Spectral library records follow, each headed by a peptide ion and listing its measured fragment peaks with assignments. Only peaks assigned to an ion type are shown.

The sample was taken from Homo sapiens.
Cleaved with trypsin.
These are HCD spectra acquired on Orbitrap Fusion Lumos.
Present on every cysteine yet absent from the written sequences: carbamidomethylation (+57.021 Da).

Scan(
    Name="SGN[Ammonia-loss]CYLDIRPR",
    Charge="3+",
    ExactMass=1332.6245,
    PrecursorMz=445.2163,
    mz=[136.076,145.061,175.119,242.077,271.182,272.172,328.696,385.238,411.247,466.770,524.331,541.357,546.785,595.293,623.804,639.358,752.442],
    intensity=[4.2,5.6,4.7,3.6,100.0,8.1,6.4,16.5,3.5,7.1,4.0,7.8,8.2,29.4,54.9,5.6,5.1],
    annotation=["imm(Y)","b2","y1","b3","y4++","y2","y5++","y6++","y3-NH3","y7++","y4-NH3","y4","y8++","y9++","y10++","y5-NH3","y6-NH3"]
)
Estimated confidence: 90%

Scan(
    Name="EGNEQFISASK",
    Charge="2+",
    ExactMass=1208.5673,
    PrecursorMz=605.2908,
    mz=[129.102,147.113,169.061,216.134,226.082,234.145,244.093,283.104,284.088,301.114,305.182,374.204,392.214,412.146,419.225,429.173,430.157,505.298,540.205,541.194,652.366,687.273,762.414,763.399,780.424,891.456,909.466,1023.508,1080.530],
    intensity=[5.5,11.0,11.3,4.5,5.0,29.5,12.0,36.1,5.9,8.3,20.6,4.7,100.0,31.0,4.9,6.4,5.2,48.3,16.1,4.2,79.4,22.4,4.8,16.7,39.9,8.5,20.3,6.4,4.8],
    annotation=["y1-H2O","y1","b2-H2O","y2-H2O","internal NE-H2O","y2","internal NE","b3-H2O","b3-NH3","b3","y3","y4-H2O","y4","b4-H2O","internal FISA","internal GNEQ","b4","y5","b5-H2O","b5-NH3","y6","b6-H2O","y7-H2O","y7-NH3","y7","y8-H2O","y8","y9","y10"]
)
Estimated confidence: 99%

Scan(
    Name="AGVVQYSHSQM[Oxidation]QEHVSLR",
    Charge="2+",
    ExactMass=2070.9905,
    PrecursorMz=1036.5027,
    mz=[175.119,228.135,299.209,327.204,375.236,455.263,474.306,611.365,740.408,842.420,864.900,868.467,929.450,951.505,1004.509,1015.503,1027.502,1028.001,1057.513,1079.567,1166.598,1230.599,1303.659,1367.658,1390.692,1454.690,1553.753,1617.752,1681.815],
    intensity=[22.7,40.5,11.3,17.6,32.2,10.7,12.4,26.6,8.5,16.4,9.0,8.0,10.3,16.1,100.0,11.3,11.0,22.4,10.4,10.9,34.5,25.4,21.4,15.4,36.5,26.0,19.8,12.6,12.9],
    annotation=["y1","b3","a4","b4","y3","b5","y4","y5","y6","b8","y14-NH3++","y7","b9","y8-CH4SO","prec-CH4SO++","y8","prec-H2O++","prec-NH3++","b10","y9-CH4SO","y10-CH4SO","y10","y11-CH4SO","y11","y12-CH4SO","y12","y13-CH4SO","y13","y14-CH4SO"]
)
Estimated confidence: 99%

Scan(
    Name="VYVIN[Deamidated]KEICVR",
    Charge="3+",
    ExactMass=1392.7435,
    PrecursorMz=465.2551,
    mz=[136.076,175.119,185.165,213.160,235.144,244.129,263.139,357.214,362.207,402.724,434.218,451.232,460.237,507.775,516.779,547.302,557.307,566.314,647.845,676.345,804.439,902.445,919.466,1032.550],
    intensity=[72.3,9.1,32.3,10.0,100.0,15.8,52.3,4.6,4.4,16.2,12.3,11.7,68.1,6.7,42.8,21.1,4.3,35.7,27.1,49.6,13.5,5.4,92.4,15.8],
    annotation=["imm(Y)","y1","internal VI-CO","internal VI","a2","internal N[Deamidated]K","b2","internal IN[Deamidated]K","b3","y6++","y3","y7-H2O++","y7++","y8-H2O++","y8++","y4","y9-H2O++","y9++","y10++","y5","y6","y7-NH3","y7","y8"]
)
Estimated confidence: 99%

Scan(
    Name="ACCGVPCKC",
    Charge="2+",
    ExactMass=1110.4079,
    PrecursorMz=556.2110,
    mz=[133.043,179.048,204.080,232.075,258.090,289.133,307.143,317.128,386.186,392.106,449.127,449.163,467.174,477.158,520.201,548.196,564.227,720.317,880.347],
    intensity=[8.7,6.1,7.5,18.0,14.2,10.9,19.3,12.5,23.9,5.4,8.2,4.8,7.3,5.9,11.2,6.2,100.0,10.4,26.6],
    annotation=["imm(C(cam))","y1","a2","b2","internal PC","y2-H2O","y2","internal CGV","internal PCK","b3","b4","y3-H2O","y3","internal CCGV","a5","b5","y4","y6","y7"]
)
Estimated confidence: 99%